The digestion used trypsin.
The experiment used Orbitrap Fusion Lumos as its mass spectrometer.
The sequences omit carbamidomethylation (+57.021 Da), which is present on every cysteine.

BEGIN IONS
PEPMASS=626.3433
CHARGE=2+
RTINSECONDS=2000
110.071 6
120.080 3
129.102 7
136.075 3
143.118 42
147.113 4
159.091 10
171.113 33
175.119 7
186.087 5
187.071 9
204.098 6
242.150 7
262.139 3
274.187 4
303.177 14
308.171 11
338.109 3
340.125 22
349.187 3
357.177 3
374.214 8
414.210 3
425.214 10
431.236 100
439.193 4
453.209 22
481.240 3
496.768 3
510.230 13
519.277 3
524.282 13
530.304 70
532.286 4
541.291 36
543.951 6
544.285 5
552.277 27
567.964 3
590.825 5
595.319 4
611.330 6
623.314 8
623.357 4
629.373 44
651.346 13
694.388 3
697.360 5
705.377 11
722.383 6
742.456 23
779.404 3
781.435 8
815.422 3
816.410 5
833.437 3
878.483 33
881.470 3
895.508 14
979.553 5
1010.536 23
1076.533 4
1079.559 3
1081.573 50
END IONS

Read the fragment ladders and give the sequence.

Given a precursor m/z of 626.3433 and a charge of 2+, the neutral mass equals 1250.672 Da.

The y ions, taken from the C-terminus, build up from water plus a proton (19.018):
y1 175.119: +156.101 = R
y? 303.177: +128.058 = a gap (could be Q, or A + G, in either order)
y? 374.214: +71.037 = A
y? 431.236: +57.022 = G
y? 530.304: +99.068 = V
y? 629.373: +99.069 = V
y? 742.456: +113.083 = L/I
y? 895.508: +153.052 = H(+15.99)
y? 1010.536: +115.028 = D
y? 1081.573: +71.037 = A
Difference between MH+ and the last y ion: 170.11 = a gap (could be A + V, or G + L/I, in either order)

b series, read from the N-terminus, beginning at a proton (1.007):
b2 171.113: +170.106 = a gap (could be A + V, or G + L/I, in either order)
b3 242.150: +71.037 = A
b4 357.177: +115.027 = D
b5 510.230: +153.053 = H(+15.99)
b6 623.314: +113.084 = L/I
b7 722.383: +99.069 = V

What the steps support is (170.106 Da)ADH[+15.9949]LVVGA(128.058 Da)R; they leave the rest open. Leu and Ile weigh the same, so both are written L.

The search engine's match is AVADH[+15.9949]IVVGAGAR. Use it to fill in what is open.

AV accounts for the 170.106 gap (calc. 170.106).
GA accounts for the 128.058 gap (calc. 128.059).
The peptide's calculated mass is 1250.673 Da.

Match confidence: 0.90
Peak assignments: 175.119: y1; 303.177: y3; 374.214: y4; 431.236: y5; 530.304: y6; 629.373: y7; 742.456: y8; 895.508: y9; 1010.536: y10; 1081.573: y11; 541.291: y11^2+; 590.825: y12^2+; 171.113: b2; 242.150: b3; 357.177: b4; 510.230: b5; 623.314: b6; 722.383: b7; 414.210: y5-NH3; 496.768: y10-H2O^2+; 532.286: y11-H2O^2+; 143.118: a2; 595.319: a6; 694.388: a7; 186.087: int GAG; 187.071: int AD; 340.125: int ADH[+15.9949]; 439.193: int VADH[+15.9949]; 453.209: int ADH[+15.9949]I; 481.240: int DH[+15.9949]IV; 110.071: immonium H